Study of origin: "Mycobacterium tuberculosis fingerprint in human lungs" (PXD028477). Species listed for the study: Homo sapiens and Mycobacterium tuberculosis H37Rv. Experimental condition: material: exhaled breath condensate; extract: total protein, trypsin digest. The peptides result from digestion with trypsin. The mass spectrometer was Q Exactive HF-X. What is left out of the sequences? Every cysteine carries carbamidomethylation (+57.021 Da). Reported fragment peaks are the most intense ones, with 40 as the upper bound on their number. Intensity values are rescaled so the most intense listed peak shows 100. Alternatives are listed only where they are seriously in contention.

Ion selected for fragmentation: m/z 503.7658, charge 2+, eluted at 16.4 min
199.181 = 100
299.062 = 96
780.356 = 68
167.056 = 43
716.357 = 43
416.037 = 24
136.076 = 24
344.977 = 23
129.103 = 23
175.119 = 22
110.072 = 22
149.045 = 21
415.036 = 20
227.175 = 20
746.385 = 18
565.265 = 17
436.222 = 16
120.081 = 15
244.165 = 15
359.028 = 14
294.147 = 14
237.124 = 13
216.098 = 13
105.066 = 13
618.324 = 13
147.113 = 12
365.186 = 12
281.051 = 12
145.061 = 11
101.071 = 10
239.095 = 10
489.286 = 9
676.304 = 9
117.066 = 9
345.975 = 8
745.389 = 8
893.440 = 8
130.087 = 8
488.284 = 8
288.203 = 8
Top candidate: LLSQEAAM(ox)K
Probability correct: 99%
Modifications: oxidation on M8; Molecular formula: C42H75N11O15S; Explained intensity: 42%; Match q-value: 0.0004; Stretches of unproven order: S3-Q4
Matched peaks:
199.181 = 100 a2
299.062 = 96 ?
780.356 = 68 y7
167.056 = 43 ?
716.357 = 43 y7-CH4SO
416.037 = 24 ?
136.076 = 24 ?
344.977 = 23 ?
129.103 = 23 y1-H2O
175.119 = 22 ?
110.072 = 22 ?
149.045 = 21 ?
415.036 = 20 ?
227.175 = 20 b2
746.385 = 18 ?
565.265 = 17 y5
436.222 = 16 y4
120.081 = 15 ?
244.165 = 15 ?
359.028 = 14 ?
294.147 = 14 y2
237.124 = 13 ?
216.098 = 13 ?
105.066 = 13 ?
618.324 = 13 ?
147.113 = 12 y1
365.186 = 12 y3
281.051 = 12 ?
145.061 = 11 ?
101.071 = 10 Q immonium
239.095 = 10 ?
489.286 = 9 ?
676.304 = 9 y6-NH3
117.066 = 9 ?
345.975 = 8 ?
745.389 = 8 ?
893.440 = 8 y8
130.087 = 8 y1-NH3
488.284 = 8 ?
288.203 = 8 ?